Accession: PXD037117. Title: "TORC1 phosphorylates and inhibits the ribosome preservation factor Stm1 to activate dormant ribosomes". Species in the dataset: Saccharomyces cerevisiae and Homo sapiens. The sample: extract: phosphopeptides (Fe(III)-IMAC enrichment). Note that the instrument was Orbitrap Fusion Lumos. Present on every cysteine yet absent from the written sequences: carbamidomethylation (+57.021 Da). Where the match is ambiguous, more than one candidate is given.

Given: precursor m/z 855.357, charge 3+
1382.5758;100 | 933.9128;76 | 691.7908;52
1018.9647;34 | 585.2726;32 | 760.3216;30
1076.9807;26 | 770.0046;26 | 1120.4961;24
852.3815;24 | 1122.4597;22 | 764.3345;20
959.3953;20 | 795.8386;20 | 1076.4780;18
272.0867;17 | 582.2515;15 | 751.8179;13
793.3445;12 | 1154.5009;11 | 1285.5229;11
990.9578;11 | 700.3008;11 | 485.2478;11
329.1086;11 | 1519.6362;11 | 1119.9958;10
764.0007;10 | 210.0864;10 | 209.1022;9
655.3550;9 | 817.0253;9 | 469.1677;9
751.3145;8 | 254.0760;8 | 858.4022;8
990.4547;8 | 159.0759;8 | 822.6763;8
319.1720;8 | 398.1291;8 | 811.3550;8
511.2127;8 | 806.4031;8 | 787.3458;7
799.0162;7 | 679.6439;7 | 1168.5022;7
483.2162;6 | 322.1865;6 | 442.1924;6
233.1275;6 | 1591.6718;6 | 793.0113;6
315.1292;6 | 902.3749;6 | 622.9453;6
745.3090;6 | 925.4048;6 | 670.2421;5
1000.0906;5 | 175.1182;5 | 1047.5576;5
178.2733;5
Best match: ASS(+79.97)SDGIYIAHPYYGMADHESGR
Probability: 75%
Not ruled out: ASSS(+79.97)DGIYIAHPYYGMADHESGR - 20%; AS(+79.97)SSDGIYIAHPYYGMADHESGR - 5%
The peaks do not settle the modification site.
Observed mass: 2563.049 Da
Marked peaks (top candidate):
1382.5758;100 = y12 | 933.9128;76 = y16++ | 691.7908;52 = y12++
1018.9647;34 = y18++ | 585.2726;32 = y5 | 760.3216;30 = y13++
1076.9807;26 = y19++ 13C | 770.0046;26 = ? | 1120.4961;24 = y20++ 13C
852.3815;24 = y15++ | 1122.4597;22 = y10 | 764.3345;20 = ?
959.3953;20 = y9 | 795.8386;20 = y14++ | 1076.4780;18 = y19++
272.0867;17 = ? | 582.2515;15 = ? | 751.8179;13 = y13-H2O++ 13C
793.3445;12 = ? | 1154.5009;11 = y21-H3PO4++ | 1285.5229;11 = y11
990.9578;11 = y17++ 13C | 700.3008;11 = y6 | 485.2478;11 = int(YIAH)
329.1086;11 = ? | 1519.6362;11 = y13 | 1119.9958;10 = y20++
764.0007;10 = ? | 210.0864;10 = ? | 209.1022;9 = int(AH)
655.3550;9 = ? | 817.0253;9 = ? | 469.1677;9 = int(DHES)
751.3145;8 = y13-H2O++ | 254.0760;8 = ? | 858.4022;8 = ?
990.4547;8 = y17++ | 159.0759;8 = b2 | 822.6763;8 = ?
319.1720;8 = y3 | 398.1291;8 = ? | 811.3550;8 = ?
511.2127;8 = ? | 806.4031;8 = ? | 787.3458;7 = ?
799.0162;7 = ? | 679.6439;7 = ? | 1168.5022;7 = ?
483.2162;6 = ? | 322.1865;6 = int(IAH) | 442.1924;6 = ?
233.1275;6 = ? | 1591.6718;6 = ? | 793.0113;6 = ?
315.1292;6 = b4-H3PO4 | 902.3749;6 = y8 | 622.9453;6 = ?
745.3090;6 = ? | 925.4048;6 = y16-NH3++ | 670.2421;5 = ?
1000.0906;5 = ? | 175.1182;5 = y1 | 1047.5576;5 = ?
178.2733;5 = ?